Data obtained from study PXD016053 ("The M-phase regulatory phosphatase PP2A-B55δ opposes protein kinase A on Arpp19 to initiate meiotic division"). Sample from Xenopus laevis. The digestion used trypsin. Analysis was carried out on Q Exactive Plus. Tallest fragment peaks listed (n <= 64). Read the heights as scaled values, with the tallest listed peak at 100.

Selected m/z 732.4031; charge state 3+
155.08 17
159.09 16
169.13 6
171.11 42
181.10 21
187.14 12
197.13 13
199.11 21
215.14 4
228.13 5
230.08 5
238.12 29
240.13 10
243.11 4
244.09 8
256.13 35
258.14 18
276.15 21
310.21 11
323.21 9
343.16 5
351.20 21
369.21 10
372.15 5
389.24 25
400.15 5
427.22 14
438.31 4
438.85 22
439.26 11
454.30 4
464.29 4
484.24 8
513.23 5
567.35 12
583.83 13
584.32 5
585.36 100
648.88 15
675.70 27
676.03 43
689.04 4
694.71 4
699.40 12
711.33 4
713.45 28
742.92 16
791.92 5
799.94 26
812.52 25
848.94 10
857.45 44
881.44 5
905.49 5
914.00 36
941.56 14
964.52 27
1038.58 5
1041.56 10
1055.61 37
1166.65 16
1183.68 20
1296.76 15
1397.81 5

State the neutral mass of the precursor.
2194.187 Da, i.e. (m/z − 1.00728) × 3.

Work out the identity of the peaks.
| m/z | ion |
|---|---|
| 155.08 | internal GP |
| 169.13 | internal PV-28 |
| 171.11 | b2 |
| 181.10 | internal PT-18 |
| 187.14 | internal TL-28 |
| 197.13 | internal PV |
| 199.11 | internal PT |
| 215.14 | internal TL |
| 230.08 | internal DN |
| 238.12 | internal GPT-18 |
| 243.11 | internal QN |
| 244.09 | internal NE |
| 256.13 | internal GPT |
| 258.14 | y2-18 |
| 276.15 | y2 |
| 310.21 | internal PVL |
| 343.16 | internal LDN |
| 351.20 | b4-18 |
| 369.21 | b4 |
| 372.15 | internal QNE |
| 389.24 | y3 |
| 427.22 | internal PTLD |
| 438.31 | internal KPVL |
| 439.26 | internal PVLE |
| 464.29 | b5-18 |
| 567.35 | y5-18 |
| 583.83 | y10-17(2+) |
| 585.36 | y5 |
| 648.88 | y11(2+) |
| 675.70 | y18(3+) |
| 676.03 | y18(3+)+i |
| 694.71 | y19(3+) |
| 699.40 | y12(2+) |
| 713.45 | y6 |
| 742.92 | y13(2+) |
| 799.94 | y14(2+) |
| 812.52 | y7 |
| 848.94 | y15-17(2+) |
| 857.45 | y15(2+) |
| 881.44 | b9-18 |
| 905.49 | y16-17(2+) |
| 914.00 | y16(2+) |
| 941.56 | y8 |
| 964.52 | y17(2+) |
| 1038.58 | y9-17 |
| 1041.56 | y19(2+) |
| 1055.61 | y9 |
| 1166.65 | y10-17 |
| 1183.68 | y10 |
| 1296.76 | y11 |
| 1397.81 | y12 |

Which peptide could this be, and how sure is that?
1) IGPTLDNSTLQNEVKPVLEK (very high, 99%)